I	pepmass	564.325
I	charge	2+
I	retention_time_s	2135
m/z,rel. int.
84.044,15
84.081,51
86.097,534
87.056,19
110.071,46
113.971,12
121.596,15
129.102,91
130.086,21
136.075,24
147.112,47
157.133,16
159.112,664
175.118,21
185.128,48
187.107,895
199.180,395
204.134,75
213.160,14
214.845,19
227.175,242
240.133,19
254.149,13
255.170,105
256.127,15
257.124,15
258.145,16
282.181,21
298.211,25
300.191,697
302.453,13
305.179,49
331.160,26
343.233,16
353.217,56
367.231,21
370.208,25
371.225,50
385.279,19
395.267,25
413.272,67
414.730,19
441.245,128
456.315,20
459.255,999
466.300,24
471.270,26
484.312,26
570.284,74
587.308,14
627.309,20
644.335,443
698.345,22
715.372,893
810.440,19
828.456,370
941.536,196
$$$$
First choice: SVLLAGQPGTGK
P(correct): 99%
Lower-ranked matches: none
Explained intensity: 94%; Species: Nasonia vitripennis; Neutral mass: 1126.635 Da; Residues the ladder does not order: S1-V2, P8-G9
Ion assignments:
* 84.04 = imm. Q-NH3
* 84.08 = imm. K-NH3
* 86.10 = imm. L/I
* 129.10 = y1-H2O
* 130.09 = y1-NH3
* 147.11 = y1
* 157.13 = internal-LA-CO
* 159.11 = a2
* 185.13 = internal-LA
* 187.11 = b2
* 199.18 = internal-LL-CO
* 204.13 = y2
* 213.16 = internal-VL
* 227.18 = internal-LL
* 256.13 = internal-PGT
* 257.12 = internal-AGQ
* 282.18 = b3-H2O
* 298.21 = internal-LLA
* 300.19 = b3
* 305.18 = y3
* 370.21 = internal-LAGQ
* 385.28 = a4
* 395.27 = b4-H2O
* 413.27 = b4
* 414.73 = y9++
* 441.25 = y5-H2O
* 456.32 = a5
* 459.26 = y5
* 466.30 = b5-H2O
* 471.27 = y10++
* 484.31 = b5
* 570.28 = y6-NH3
* 587.31 = y6
* 627.31 = y7-NH3
* 644.34 = y7
* 698.35 = y8-NH3
* 715.37 = y8
* 810.44 = y9-H2O
* 828.46 = y9
* 941.54 = y10

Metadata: The material is from Nasonia vitripennis. The protein sample was treated with trypsin for digestion. Instrument used: Q Exactive HF.